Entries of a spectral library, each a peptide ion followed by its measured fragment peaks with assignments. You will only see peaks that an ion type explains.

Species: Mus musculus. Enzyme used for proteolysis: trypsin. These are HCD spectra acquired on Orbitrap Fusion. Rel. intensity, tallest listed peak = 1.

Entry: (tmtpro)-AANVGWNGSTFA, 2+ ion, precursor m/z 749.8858
120.0809 (0.316) = immonium F
159.0919 (0.443) = immonium W
237.1237 (0.183) = y2
305.2145 (0.107) = tag ion
348.2584 (0.053) = a1
358.1522 (0.034) = GWN internal
376.2524 (0.092) = b1
447.2903 (0.061) = b2
561.3338 (0.478) = b3
632.4075 (0.104) = a4
660.4017 (0.346) = b4
717.4232 (1.000) = b5
875.5053 (0.115) = a6
903.5046 (0.192) = b6
1017.5471 (0.126) = b7
1074.5679 (0.086) = b8
Est. probability: 0.99

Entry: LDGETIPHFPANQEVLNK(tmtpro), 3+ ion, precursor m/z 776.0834
101.0707 (0.040) = immonium Q
110.0717 (0.054) = immonium H
185.1650 (0.055) = VL-CO internal
187.0715 (0.091) = GE internal
187.1444 (0.070) = TI-CO internal
201.1239 (0.230) = a2
207.1245 (0.057) = PH-CO internal
213.1597 (0.057) = VL internal
215.1400 (0.050) = TI internal
229.1189 (0.206) = b2
235.1196 (0.592) = PH internal
243.1092 (0.081) = NQ internal
270.1087 (0.102) = GET-H2O internal
286.1404 (0.119) = b3
288.1197 (0.109) = GET internal
302.0992 (0.088) = DGE internal
305.2155 (0.150) = tag ion
382.1889 (0.270) = PHF internal
411.2003 (0.060) = PANQ internal
415.1838 (0.085) = b4
451.3216 (0.600) = y1
498.2207 (0.172) = b5-H2O
516.2332 (0.068) = b5
540.2424 (0.117) = PANQE internal
548.3372 (0.111) = y2-NH3
565.3653 (1.000) = y2
611.3028 (0.077) = b6-H2O
661.4216 (0.093) = y3-NH3
664.3214 (0.101) = PHFPAN internal
678.4496 (0.871) = y3
702.3425 (0.068) = b13-NH3²⁺
840.4705 (0.063) = y12-H2O²⁺
1010.4958 (0.086) = b9
1292.6370 (0.099) = b12
1316.7556 (0.077) = y9
Est. probability: 0.99

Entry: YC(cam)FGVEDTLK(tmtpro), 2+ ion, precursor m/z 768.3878
102.0550 (0.052) = immonium E
120.0810 (0.271) = immonium F
136.0759 (0.559) = immonium Y
157.0977 (0.038) = GV internal
205.0977 (0.095) = FG internal
229.1182 (0.031) = VE internal
245.0776 (0.054) = ED internal
280.1120 (0.141) = C(cam)F-CO internal
296.1071 (0.088) = a2
304.1664 (0.064) = FGV internal
305.2157 (0.121) = tag ion
308.1065 (0.100) = C(cam)F internal
324.1020 (0.467) = b2
365.1285 (0.264) = C(cam)FG internal
451.3214 (1.000) = y1
464.1984 (0.082) = C(cam)FGV internal
471.1716 (0.046) = b3
528.1920 (0.137) = b4
564.4064 (0.292) = y2
665.4531 (0.395) = y3
762.4651 (0.038) = y4-H2O
780.4808 (0.382) = y4
891.5135 (0.146) = y5-H2O
909.5234 (0.572) = y5
1008.5892 (0.077) = y6
1047.5975 (0.049) = y7-H2O
1065.6141 (0.270) = y7
1212.6826 (0.190) = y8
Est. probability: 0.99

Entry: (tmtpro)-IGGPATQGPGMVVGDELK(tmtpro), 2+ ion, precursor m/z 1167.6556
305.2158 (1.000) = tag ion
390.3052 (0.413) = a1
418.3010 (0.985) = b1
451.3219 (0.755) = y1
475.3221 (0.328) = b2
532.3433 (0.585) = b3
564.4082 (0.224) = y2
672.4363 (0.264) = a5
693.4501 (0.529) = y3
700.4344 (0.369) = b5
865.4968 (0.736) = y5
929.5416 (0.463) = b7
964.5729 (0.500) = y6
1370.7554 (0.260) = b12
Est. probability: 0.99

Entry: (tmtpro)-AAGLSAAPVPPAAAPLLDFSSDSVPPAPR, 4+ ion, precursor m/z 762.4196
120.0811 (0.329) = immonium F
175.1190 (0.051) = y1
240.1360 (0.065) = AAP internal
266.1505 (0.185) = PPA internal
268.1653 (0.066) = APV internal
269.1614 (0.091) = y5²⁺
272.1727 (0.124) = y2
305.2152 (0.094) = tag ion
311.1727 (0.099) = PAAA internal
337.1886 (0.169) = PPAA internal
408.2255 (0.340) = PPAAA internal
439.2581 (0.121) = PLLD internal
440.2628 (0.194) = y4
447.2917 (0.146) = b2
504.3117 (0.231) = b3
520.2883 (0.091) = y5-NH3
537.3163 (1.000) = y5
617.3961 (0.178) = b4
636.3828 (0.062) = y6
686.4178 (0.370) = b5-H2O
704.4329 (0.181) = b5
723.4158 (0.130) = y7
757.4556 (0.113) = b6-H2O
775.4694 (0.220) = b6
818.5122 (0.105) = a7
828.4863 (0.076) = b7-H2O
838.4396 (0.083) = y8
839.4498 (0.087) = y8 isotope
846.4984 (0.796) = b7
925.4761 (0.171) = y9
1003.0279 (0.373) = y20²⁺
1012.5047 (0.158) = y10
1042.6234 (0.238) = b9
1159.5729 (0.092) = y11
1274.6046 (0.097) = y12
1275.6099 (0.102) = y12 isotope
1597.8364 (0.148) = y15
Est. probability: 0.99